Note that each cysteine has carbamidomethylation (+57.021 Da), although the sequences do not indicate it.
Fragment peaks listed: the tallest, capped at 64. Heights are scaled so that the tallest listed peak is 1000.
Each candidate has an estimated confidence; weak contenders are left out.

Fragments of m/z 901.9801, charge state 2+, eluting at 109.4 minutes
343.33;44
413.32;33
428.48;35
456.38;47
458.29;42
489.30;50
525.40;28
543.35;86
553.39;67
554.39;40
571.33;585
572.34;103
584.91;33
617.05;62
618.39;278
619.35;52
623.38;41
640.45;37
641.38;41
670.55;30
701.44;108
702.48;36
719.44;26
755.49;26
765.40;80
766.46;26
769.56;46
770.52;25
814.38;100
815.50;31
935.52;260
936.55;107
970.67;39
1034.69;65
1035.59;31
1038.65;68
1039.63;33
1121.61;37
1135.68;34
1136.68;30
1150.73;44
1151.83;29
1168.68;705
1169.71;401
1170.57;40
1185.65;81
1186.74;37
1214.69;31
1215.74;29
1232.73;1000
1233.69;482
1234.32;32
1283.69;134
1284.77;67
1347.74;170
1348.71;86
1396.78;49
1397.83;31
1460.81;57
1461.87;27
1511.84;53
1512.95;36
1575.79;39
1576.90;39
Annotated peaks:
618.39,y5
765.40,y6 +M(ox)
935.52,y8 +GL
1034.69,y9 +V
1135.68,y10 +T
1232.73,y11 +P
617.05,y11++
1347.74,y12 +D
1460.81,y13 +I
1575.79,y14 +D
343.33,b3 +KVD
456.38,b4 +I
571.33,b5 +D
769.56,b7 +PT
1038.65,b10 +VGL
1185.65,b11 +M(ox)
1214.69,y11-H2O
553.39,b5-H2O
1168.68,b11-NH3
428.48,a4
543.35,a5
640.45,a6
572.34,b5 isotope
619.35,y5 isotope
766.46,y6 isotope
770.52,b7 isotope
936.55,y8 isotope
1035.59,y9 isotope
1039.63,b10 isotope
1136.68,y10 isotope
1169.71,b11-NH3 isotope
1186.74,b11 isotope
1233.69,y11 isotope
1348.71,y12 isotope
1461.87,y13 isotope
1576.90,y14 isotope
Candidate: KVDIDPTVGLM(ox)PFQAR (prob. 0.99)
Modified residues: oxidation on M11
Error: +3.3 ppm
Intensity explained: 81%
Protein's organism: Bdellovibrio bacteriovorus
Measured neutral mass: 1801.946 Da

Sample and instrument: Recorded for this sample: organism: Bdellovibrio bacteriovorus; material: cells; extract: sucrose gradient top fraction (soluble cytosolic proteins); method: LTQ Orbitrap Velos, CID, 120 min stepped gradient. The protease here was trypsin. Fragmentation was carried out by CID. Fragment m/z values are accurate only to about 0.5.